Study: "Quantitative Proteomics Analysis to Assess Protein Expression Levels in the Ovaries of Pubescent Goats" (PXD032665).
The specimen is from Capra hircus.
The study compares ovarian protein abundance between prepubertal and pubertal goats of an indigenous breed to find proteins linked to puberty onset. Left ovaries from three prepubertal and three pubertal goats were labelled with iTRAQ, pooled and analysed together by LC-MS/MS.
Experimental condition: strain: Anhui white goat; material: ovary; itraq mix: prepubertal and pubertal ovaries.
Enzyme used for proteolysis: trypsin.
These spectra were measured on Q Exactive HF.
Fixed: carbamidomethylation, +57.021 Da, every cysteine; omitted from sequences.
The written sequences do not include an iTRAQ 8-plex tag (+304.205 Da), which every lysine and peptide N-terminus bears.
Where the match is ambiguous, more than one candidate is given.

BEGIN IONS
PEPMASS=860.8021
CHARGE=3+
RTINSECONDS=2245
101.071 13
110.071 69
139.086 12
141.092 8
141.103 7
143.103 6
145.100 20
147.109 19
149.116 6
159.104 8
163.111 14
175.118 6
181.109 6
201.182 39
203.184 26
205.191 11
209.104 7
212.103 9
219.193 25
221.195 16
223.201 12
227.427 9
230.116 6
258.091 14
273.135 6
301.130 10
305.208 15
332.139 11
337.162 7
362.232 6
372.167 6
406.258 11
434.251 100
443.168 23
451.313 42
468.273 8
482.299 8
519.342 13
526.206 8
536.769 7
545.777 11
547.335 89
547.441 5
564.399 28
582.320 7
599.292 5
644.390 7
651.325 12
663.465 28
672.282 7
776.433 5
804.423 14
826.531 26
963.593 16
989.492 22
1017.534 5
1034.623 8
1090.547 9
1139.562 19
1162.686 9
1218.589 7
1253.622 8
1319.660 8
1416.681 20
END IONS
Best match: ELPCGQTQTVQAHYVLK
Est. probability: 99%
Modifications: only the fixed ones
Monoisotopic mass: 2579.3991 Da
Mass error: -5.7 ppm
Matched intensity: 60%
Bond coverage: 15 of 16
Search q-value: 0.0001
Assignments: 451.313 -> y1 | 564.399 -> y2 | 663.465 -> y3 | 826.531 -> y4 | 963.593 -> y5 | 482.299 -> y5^2 | 1034.623 -> y6 | 1162.686 -> y7 | 1017.534 -> y15^2 | 434.251 -> b1 | 547.335 -> b2 | 644.390 -> b3 | 804.423 -> b4 | 989.492 -> b6 | 1090.547 -> b7 | 1218.589 -> b8 | 1319.660 -> b9 | 406.258 -> a1 | 519.342 -> a2 | 181.109 -> AH-28 internal | 209.104 -> AH internal | 258.091 -> PC internal | 273.135 -> HY-28 internal | 301.130 -> HY internal | 337.162 -> QAH internal | 372.167 -> AHY internal | 443.168 -> PCGQ internal | 101.071 -> imm Q | 110.071 -> imm H